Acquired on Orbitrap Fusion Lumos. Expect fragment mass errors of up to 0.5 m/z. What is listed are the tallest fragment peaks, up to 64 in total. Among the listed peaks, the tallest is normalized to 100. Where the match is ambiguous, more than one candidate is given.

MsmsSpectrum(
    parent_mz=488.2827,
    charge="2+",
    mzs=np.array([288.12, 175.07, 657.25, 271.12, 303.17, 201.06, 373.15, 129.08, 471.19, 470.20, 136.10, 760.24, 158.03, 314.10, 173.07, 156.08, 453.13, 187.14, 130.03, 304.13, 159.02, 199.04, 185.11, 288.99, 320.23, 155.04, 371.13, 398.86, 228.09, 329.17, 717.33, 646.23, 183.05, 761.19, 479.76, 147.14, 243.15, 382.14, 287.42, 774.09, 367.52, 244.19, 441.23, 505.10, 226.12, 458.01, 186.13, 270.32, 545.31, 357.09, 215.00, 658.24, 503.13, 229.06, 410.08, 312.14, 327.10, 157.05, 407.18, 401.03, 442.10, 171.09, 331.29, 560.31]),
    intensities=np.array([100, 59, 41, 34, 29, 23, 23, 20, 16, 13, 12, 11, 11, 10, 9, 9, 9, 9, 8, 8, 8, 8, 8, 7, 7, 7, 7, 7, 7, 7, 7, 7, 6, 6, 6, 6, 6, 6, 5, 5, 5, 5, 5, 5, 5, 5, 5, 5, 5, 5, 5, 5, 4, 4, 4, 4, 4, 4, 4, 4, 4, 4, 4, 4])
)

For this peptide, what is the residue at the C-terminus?
Residue: arginine (R).

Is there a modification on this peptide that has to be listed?
Yes, record acetylation on K6.

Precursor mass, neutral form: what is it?
Neutral mass = 2 × (m/z − 1.00728) = 974.551 Da.

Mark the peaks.
- 175.07: y1
- 288.12: y2
- 545.31: y4
- 760.24: y6
- 158.03: y1-NH3
- 271.12: y2-NH3
- 441.23: y3-NH3
- 199.04: b2-NH3
- 761.19: y6 isotope

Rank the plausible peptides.
KSTNSK[Acetyl]IR [99%]

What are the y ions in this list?
y1, y2, y4 and y6.

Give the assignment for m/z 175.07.
mz=175.07; ion=y1; description=the last residue (R), charge 1+

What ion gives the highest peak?
The ion at m/z 288.12 is y2, corresponding to the last 2 residues (IR), charge 1+.